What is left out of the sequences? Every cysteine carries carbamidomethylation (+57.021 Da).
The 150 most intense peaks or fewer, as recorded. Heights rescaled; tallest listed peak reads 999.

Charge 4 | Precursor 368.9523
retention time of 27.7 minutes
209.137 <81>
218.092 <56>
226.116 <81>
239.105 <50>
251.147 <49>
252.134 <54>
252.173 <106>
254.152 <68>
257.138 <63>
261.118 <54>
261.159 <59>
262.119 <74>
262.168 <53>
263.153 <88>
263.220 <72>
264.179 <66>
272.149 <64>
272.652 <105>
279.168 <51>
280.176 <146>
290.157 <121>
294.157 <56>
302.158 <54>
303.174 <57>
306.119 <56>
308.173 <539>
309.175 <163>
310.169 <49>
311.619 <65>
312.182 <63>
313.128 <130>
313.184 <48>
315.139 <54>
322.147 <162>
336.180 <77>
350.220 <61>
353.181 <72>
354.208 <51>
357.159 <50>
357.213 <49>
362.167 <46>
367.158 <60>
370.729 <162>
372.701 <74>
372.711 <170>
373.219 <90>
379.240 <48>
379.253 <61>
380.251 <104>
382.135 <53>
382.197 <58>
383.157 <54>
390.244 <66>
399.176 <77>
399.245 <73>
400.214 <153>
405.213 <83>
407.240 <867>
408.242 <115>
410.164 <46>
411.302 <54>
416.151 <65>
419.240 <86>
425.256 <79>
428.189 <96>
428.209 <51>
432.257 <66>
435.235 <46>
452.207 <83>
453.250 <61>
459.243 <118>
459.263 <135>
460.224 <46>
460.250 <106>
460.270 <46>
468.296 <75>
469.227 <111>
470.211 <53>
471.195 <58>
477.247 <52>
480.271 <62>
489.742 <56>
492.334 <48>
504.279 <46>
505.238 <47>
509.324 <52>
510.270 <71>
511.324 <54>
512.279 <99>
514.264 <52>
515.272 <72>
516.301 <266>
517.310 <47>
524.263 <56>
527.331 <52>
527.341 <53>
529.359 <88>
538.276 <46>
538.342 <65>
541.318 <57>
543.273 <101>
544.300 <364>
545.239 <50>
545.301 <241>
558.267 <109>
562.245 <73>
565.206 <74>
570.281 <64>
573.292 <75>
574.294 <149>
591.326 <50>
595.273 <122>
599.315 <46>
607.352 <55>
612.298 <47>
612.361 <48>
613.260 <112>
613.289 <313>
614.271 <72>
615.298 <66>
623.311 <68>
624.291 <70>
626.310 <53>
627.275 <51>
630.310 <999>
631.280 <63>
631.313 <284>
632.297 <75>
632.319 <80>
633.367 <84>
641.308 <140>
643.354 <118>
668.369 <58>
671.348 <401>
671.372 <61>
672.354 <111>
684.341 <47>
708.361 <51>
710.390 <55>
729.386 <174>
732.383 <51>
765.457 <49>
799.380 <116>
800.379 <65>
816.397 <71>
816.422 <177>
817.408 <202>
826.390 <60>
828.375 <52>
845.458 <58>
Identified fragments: y2 +HR 312.182, y3 +F 459.243, y4 +N 573.292, y5 +G 630.310, y6 +V 729.386, y7 +S 816.422, y12^2 668.369, b3 +HGI 308.173, b4 +V 407.240, b5 +H 544.300, b5^2 272.652, b7^2 +LS 372.711, y5-NH3 613.289, y7-NH3 799.380, b3-H2O 290.157, a3 280.176, int. IVH 350.220, int. LSVG 357.213, int. NFH 399.176, b3+i 309.175, b4+i 408.242, b5+i 545.301, y5+i 631.313, y5+2i 632.319, y7-NH3+i 800.379
Assignment: HGIVHLSVGNFHR, probability 99%
Mods: none | Theoretical neutral mass: 1471.7797 Da | Explained intensity: 37% | Bonds covered: 10 of 12 | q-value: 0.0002 | Order not fixed by the main ion series: G2-I3, H12-R13

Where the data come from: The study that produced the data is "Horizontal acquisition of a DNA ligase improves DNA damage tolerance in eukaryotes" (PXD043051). The origin of the sample is Adineta vaga. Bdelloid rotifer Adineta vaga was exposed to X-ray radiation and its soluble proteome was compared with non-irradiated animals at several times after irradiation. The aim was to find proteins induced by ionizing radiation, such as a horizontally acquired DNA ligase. Experimental condition: material: whole animal soluble protein extract. Protein cleavage by trypsin. Instrument | timsTOF Pro.